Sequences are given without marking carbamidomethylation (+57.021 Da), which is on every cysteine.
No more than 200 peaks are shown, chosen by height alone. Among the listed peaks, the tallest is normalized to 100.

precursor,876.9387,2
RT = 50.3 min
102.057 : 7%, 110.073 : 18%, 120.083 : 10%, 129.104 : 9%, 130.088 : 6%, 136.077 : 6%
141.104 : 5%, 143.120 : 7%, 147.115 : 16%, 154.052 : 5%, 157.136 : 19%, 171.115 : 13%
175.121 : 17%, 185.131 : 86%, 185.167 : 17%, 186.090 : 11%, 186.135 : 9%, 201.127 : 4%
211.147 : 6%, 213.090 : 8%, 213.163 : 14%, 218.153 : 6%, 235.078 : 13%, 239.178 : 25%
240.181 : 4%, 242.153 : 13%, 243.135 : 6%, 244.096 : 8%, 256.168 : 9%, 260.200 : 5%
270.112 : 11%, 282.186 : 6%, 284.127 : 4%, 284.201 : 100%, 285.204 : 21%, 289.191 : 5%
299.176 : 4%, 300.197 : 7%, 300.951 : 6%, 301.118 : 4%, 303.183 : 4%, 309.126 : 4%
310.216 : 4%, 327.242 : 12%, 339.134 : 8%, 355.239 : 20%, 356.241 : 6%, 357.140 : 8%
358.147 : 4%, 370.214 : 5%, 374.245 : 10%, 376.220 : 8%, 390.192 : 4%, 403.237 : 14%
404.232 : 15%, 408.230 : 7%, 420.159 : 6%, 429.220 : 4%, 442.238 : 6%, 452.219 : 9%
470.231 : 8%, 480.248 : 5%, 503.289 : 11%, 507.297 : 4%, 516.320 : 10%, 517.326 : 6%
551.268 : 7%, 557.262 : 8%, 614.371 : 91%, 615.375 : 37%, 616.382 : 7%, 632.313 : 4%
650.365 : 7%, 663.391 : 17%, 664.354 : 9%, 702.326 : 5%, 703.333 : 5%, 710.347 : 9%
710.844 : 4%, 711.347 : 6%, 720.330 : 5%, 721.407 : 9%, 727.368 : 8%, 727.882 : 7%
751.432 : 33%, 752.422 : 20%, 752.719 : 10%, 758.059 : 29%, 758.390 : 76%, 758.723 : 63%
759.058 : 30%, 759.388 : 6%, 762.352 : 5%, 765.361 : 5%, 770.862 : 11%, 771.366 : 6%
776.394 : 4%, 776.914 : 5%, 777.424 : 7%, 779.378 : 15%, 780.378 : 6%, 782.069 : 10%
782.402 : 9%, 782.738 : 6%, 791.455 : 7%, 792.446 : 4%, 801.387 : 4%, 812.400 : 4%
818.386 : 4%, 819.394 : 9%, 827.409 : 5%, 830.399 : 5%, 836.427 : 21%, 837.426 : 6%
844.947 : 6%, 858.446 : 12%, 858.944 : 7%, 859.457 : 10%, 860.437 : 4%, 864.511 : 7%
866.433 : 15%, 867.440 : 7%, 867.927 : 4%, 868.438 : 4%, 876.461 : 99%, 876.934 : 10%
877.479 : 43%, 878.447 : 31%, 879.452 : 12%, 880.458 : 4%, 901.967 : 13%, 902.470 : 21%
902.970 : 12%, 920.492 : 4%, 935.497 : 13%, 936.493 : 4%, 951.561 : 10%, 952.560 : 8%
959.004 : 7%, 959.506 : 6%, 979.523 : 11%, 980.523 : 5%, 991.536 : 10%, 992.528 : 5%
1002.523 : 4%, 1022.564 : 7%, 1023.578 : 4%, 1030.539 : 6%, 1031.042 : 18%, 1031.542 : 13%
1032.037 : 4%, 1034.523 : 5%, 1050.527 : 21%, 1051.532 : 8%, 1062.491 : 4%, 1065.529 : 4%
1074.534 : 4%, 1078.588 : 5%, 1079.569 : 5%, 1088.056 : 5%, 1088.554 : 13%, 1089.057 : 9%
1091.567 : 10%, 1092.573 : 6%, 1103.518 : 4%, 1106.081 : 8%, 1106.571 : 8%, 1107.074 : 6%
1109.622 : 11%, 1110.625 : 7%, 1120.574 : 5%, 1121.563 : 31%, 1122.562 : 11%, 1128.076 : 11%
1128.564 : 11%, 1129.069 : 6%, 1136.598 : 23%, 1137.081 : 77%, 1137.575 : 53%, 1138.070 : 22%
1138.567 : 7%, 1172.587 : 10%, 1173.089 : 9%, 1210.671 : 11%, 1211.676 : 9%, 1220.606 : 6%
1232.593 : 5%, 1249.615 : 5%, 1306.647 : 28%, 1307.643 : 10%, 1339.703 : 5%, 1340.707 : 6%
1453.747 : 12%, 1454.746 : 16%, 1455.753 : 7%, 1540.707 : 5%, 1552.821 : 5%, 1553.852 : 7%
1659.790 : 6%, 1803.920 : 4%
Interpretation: VLSM[Oxidation]GQADVDAFENLK
Reliability: good
Calculated mass: 1751.8400 Da | Error: +13.0 ppm | Intensity explained: 14% | Source protein: PTS system mannose-specific EIIAB component (RAK27_14615, A0AAW9JTM5) | Position in protein: 282-297 | Protein's organism: Carnobacterium maltaromaticum
Explained peaks:
* 102.057 = imm. E
* 120.083 = imm. F
* 129.104 = y1-H2O
* 130.088 = y1-NH3
* 147.115 = y1
* 185.167 = a2
* 213.163 = b2
* 260.200 = y2
* 282.186 = b3-H2O
* 300.197 = b3
* 374.245 = y3
* 429.220 = b4-H2O
* 503.289 = y4
* 632.313 = b6
* 650.365 = y5
* 762.352 = y14-NH3(2+)
* 770.862 = y14(2+)
* 771.366 = y14(2+) isotope
* 818.386 = b8
* 819.394 = y7-NH3
* 827.409 = y15(2+)
* 836.427 = y7
* 837.426 = y7 isotope
* 867.927 = p-H2O(2+)
* 876.934 = p(2+)
* 935.497 = y8
* 936.493 = y8 isotope
* 1050.527 = y9
* 1051.532 = y9 isotope
* 1103.518 = b11
* 1121.563 = y10
* 1122.562 = y10 isotope
* 1249.615 = y11
* 1306.647 = y12
* 1307.643 = y12 isotope
* 1540.707 = y14
Likely interfering peptide: ANLNNM[Oxidation]VIGVTEGFEK, 2+, precursor 876.45. Ions: b2 186.090, b3 299.176, y6 710.347, y8 866.433, y9 979.523, y10 1078.588

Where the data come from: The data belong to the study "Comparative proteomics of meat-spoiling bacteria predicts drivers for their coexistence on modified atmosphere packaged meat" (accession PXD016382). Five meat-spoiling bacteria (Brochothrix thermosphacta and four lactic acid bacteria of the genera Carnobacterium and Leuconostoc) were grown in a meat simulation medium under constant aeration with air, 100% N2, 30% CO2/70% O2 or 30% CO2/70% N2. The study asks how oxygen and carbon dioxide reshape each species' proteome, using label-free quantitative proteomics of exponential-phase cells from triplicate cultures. Sample conditions: material: bacterial cells; medium: meat simulation medium; time: exponential growth phase. The protease here was trypsin. Tandem mass spectra were obtained on Q Exactive HF-X by means of HCD fragmentation.